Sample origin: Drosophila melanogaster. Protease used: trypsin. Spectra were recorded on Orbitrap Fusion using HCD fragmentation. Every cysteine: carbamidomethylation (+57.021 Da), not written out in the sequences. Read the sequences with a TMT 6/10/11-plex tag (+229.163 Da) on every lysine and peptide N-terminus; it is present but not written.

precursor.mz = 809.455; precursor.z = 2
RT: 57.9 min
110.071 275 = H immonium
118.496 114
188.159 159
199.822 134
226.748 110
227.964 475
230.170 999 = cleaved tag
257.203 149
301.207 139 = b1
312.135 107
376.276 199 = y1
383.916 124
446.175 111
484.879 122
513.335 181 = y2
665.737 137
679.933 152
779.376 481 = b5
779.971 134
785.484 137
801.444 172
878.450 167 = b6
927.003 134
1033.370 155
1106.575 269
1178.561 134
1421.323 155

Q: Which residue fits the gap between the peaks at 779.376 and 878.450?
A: The match is valine (V): gap 99.074, residue mass 99.068.

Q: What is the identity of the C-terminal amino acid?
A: Lysine, i.e. K.

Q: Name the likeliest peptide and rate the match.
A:
#1 AFSEDVLNHK (confidence 0.99)

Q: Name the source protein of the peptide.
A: Staphylococcal nuclease domain-containing protein 1 (Tudor-SN, Q9W0S7), residues 834 to 843.

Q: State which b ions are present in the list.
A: b1, b5 and b6.

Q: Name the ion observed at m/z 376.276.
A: m/z 376.276 is assigned as y1, that is, the last residue (K), charge 1+.

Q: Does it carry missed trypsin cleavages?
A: The peptide contains none.